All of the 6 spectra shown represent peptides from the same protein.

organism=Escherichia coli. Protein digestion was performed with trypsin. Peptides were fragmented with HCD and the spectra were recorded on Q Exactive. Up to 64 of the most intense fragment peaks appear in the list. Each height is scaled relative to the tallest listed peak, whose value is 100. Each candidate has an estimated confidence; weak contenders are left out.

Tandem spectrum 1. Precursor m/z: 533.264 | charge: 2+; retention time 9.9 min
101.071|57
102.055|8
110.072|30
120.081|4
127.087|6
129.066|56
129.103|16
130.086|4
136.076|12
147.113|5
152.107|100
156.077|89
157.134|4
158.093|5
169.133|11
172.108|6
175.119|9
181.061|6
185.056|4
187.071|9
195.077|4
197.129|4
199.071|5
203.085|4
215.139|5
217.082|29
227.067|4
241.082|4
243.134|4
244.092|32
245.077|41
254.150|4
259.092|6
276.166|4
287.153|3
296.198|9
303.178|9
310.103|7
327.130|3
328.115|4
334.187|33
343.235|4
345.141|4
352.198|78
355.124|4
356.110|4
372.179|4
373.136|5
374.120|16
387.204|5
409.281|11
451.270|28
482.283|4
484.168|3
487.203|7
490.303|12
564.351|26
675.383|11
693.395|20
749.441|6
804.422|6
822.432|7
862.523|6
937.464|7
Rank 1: GADEELVK(+68.03)H
Certainty: good, 90%
Fragment annotation:
y1 156.077
y2 352.198
y3 451.270
y4 564.351
y5 693.395
y6 822.432
y7 937.464
b2 129.066
b3 244.092
b4 373.136
y2-H2O 334.187
y5-H2O 675.383
y6-H2O 804.422
b4-H2O 355.124
b5-H2O 484.168
a2 101.071
a4 345.141
int AD 187.071
int EL-CO 215.139
int DE-CO 217.082
int DE-H2O 227.067
int EE-H2O 241.082
int EL 243.134
int DE 245.077
int EE 259.092
int VK(+68.03) 296.198
int DEE-H2O 356.110
int EEL 372.179
int DEE 374.120
int LVK(+68.03) 409.281
int DEEL 487.203
imm. E 102.055
imm. H 110.072

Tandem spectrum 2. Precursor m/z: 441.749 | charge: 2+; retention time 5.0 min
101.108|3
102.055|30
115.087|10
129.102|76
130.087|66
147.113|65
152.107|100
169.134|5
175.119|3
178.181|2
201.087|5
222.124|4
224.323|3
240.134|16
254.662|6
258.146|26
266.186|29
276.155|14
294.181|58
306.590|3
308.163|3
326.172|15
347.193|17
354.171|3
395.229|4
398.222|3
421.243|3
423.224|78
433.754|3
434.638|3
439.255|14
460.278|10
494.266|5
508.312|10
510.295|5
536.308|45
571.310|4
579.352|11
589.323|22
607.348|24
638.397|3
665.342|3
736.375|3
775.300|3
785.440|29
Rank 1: PK(+68.03)EIAEK
Certainty: good, 90%
Fragment annotation:
y1 147.113
y2 276.155
y3 347.193
y4 460.278
y5 589.323
y6 785.440
b2 294.181
b3 423.224
b4 536.308
b5 607.348
y1-H2O 129.102
y1-NH3 130.087
y2-H2O 258.146
y5-H2O 571.310
a2 266.186
a3 395.229
a4 508.312
a5 579.352
int AE 201.087
int K(+68.03)E-H2O 308.163
int K(+68.03)E 326.172
int K(+68.03)EI-H2O 421.243
int K(+68.03)EI 439.255
int K(+68.03)EIA 510.295
imm. K 101.108
imm. E 102.055

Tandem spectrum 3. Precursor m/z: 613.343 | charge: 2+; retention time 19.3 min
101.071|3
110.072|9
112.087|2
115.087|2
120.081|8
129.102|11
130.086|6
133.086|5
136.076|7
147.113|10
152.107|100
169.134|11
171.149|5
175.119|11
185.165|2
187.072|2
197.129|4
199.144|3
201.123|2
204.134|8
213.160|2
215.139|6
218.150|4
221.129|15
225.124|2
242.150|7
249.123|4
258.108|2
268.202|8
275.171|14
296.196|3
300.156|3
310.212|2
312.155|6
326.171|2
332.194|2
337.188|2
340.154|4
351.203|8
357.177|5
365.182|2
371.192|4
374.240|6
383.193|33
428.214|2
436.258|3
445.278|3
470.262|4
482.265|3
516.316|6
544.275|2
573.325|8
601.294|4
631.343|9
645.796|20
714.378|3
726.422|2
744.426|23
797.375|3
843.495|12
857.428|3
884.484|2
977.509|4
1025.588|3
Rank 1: ADK(+68.03)VLDAAVAGK
Certainty: good, 90%
Fragment annotation:
y1 147.113
y2 204.134
y3 275.171
y4 374.240
y5 445.278
y6 516.316
y7 631.343
y8 744.426
y9 843.495
b2 187.072
b3 383.193
b4 482.265
y1-H2O 129.102
y1-NH3 130.086
y8-H2O 726.422
b3-H2O 365.182
int AAV 242.150
int DAA 258.108
int LDA 300.156
int DAAV 357.177
int LDAA 371.192

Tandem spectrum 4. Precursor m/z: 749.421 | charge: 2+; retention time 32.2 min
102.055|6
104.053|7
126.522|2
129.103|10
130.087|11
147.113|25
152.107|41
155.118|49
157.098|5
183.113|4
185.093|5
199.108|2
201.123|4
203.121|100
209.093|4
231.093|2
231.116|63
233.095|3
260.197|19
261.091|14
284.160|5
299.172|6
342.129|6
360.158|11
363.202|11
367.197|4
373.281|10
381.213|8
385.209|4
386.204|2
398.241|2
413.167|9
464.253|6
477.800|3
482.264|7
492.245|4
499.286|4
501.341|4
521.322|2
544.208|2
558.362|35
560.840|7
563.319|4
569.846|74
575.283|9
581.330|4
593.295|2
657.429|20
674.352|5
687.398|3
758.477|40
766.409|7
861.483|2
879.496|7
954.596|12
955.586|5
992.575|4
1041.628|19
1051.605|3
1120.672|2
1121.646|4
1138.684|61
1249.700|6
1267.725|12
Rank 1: VMEPSK(+68.03)TVGQLLK
Certainty: good, 90%
Fragment annotation:
y1 147.113
y2 260.197
y3 373.281
y4 501.341
y5 558.362
y6 657.429
y7 758.477
y8 954.596
y8++ 477.800
y9 1041.628
y9++ 521.322
y10 1138.684
y10++ 569.846
y11 1267.725
b2 231.116
b3 360.158
y1-H2O 129.103
y1-NH3 130.087
y10-H2O 1120.672
y10-H2O++ 560.840
a2 203.121
int VG 157.098
int TV-H2O 183.113
int PS 185.093
int TV 201.123
int ME-CO 233.095
int ME 261.091
int SK(+68.03) 284.160
int GQL 299.172
int PSK(+68.03)-H2O 363.202
int SK(+68.03)T-H2O 367.197
int PSK(+68.03) 381.213
int SK(+68.03)T 385.209
int TVGQ 386.204
int VGQL 398.241
int PSK(+68.03)T 482.264
int PSK(+68.03)TV 581.330
imm. E 102.055
imm. M 104.053

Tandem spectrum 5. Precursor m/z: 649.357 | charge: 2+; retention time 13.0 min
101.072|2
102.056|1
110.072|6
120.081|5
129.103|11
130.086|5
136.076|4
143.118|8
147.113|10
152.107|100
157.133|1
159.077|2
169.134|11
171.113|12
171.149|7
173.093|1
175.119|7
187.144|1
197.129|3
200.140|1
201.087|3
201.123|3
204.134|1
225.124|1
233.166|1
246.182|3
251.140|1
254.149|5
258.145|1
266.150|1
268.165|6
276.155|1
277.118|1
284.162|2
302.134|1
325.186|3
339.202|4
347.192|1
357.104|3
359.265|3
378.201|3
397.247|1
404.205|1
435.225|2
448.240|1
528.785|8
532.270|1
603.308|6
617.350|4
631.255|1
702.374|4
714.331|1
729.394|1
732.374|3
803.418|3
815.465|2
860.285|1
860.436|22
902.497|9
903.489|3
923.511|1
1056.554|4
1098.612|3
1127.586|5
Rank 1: VAAK(+68.03)GADEELVK
Certainty: good, 90%
Fragment annotation:
y1 147.113
y2 246.182
y3 359.265
y5 617.350
y6 732.374
y7 803.418
y8 860.436
y9 1056.554
y9++ 528.785
y10 1127.586
b2 171.113
y1-H2O 129.103
y1-NH3 130.086
a2 143.118
int AK(+68.03)G 325.186
int AAK(+68.03) 339.202
imm. E 102.056

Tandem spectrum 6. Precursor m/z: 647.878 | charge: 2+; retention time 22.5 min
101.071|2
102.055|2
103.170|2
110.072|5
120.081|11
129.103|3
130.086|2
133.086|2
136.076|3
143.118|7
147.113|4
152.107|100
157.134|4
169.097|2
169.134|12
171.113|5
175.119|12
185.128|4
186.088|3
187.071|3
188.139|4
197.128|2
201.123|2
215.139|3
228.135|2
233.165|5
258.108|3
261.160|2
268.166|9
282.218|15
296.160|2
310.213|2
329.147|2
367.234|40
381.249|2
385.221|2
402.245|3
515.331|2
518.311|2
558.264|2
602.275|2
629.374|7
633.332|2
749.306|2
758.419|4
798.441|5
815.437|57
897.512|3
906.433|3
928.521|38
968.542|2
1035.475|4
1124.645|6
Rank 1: VAK(+68.03)IGENINIR
Certainty: good, 90%
Fragment annotation:
y1 175.119
y3 402.245
y4 515.331
y5 629.374
y6 758.419
y7 815.437
y8 928.521
y9 1124.645
b2 171.113
b3 367.234
y3-NH3 385.221
a2 143.118
int GE 187.071
int NI 228.135
int AK(+68.03) 268.166
int K(+68.03)I-CO 282.218
int K(+68.03)I 310.213
int AK(+68.03)I 381.249
imm. E 102.055

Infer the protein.
Elongation factor Ts (tsf, P0A6P3).

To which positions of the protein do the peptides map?
ADKVLDAAVAGK (93-104), VAKIGENINIR (123-133), VAAKGADEELVK (156-167), GADEELVKH (160-168), PKEIAEK (208-214), VMEPSKTVGQLLK (235-247).

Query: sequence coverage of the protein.
The sequence coverage is 56 of 283 residues, equal to 20%.